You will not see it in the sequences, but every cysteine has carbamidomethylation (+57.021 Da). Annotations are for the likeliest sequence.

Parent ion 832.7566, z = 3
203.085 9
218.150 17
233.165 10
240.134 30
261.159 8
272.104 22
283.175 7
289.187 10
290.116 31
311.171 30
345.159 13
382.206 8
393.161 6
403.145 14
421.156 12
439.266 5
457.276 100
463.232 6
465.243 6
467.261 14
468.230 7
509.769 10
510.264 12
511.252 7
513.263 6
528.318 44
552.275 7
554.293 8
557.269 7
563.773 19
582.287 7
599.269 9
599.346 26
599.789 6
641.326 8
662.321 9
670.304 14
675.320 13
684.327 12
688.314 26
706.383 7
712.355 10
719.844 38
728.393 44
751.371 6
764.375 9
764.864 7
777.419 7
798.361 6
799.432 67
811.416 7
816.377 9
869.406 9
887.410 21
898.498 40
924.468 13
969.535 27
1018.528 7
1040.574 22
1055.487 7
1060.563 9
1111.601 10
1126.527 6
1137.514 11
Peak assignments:
218.15,y2
289.19,y3
457.28,y5
528.32,y6
599.35,y7
728.39,y8
799.43,y9
898.50,y10
969.54,y11
1040.57,y12
1111.60,y13
203.09,b2
290.12,b3
421.16,b4
688.31,b7
816.38,b9
887.41,b10
1055.49,b12
1126.53,b13
272.10,b3-H2O
403.15,b4-H2O
670.30,b7-H2O
798.36,b9-H2O
869.41,b10-H2O
393.16,a4
240.13,internal AAP
311.17,internal AAPA
467.26,internal PAVGAA
Putative peptide: MASMPAVGAAPAAASTAAAVAEAAPAAAK
Probability correct: 99%
Chemical formula: C106H178N30O35S2
Error: -1.3 ppm
Share of listed intensity explained: 66%
Bonds covered: 19 of 28
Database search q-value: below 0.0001
Residues the ladder does not order: M1-A2, P5-V7, G8-A9, P11-A12, A14-T16, P25-A26, A28-K29

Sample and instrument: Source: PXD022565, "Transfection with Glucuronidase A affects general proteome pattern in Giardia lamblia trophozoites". The biological source of the sample is Giardia duodenalis assemblage B. Sample conditions: strain: WBC6; material: trophozoites; genotype: wild type (untransfected); medium: modified TYI-S-33. Protein cleavage by trypsin. Fragmentation: HCD; instrument: Q Exactive HF.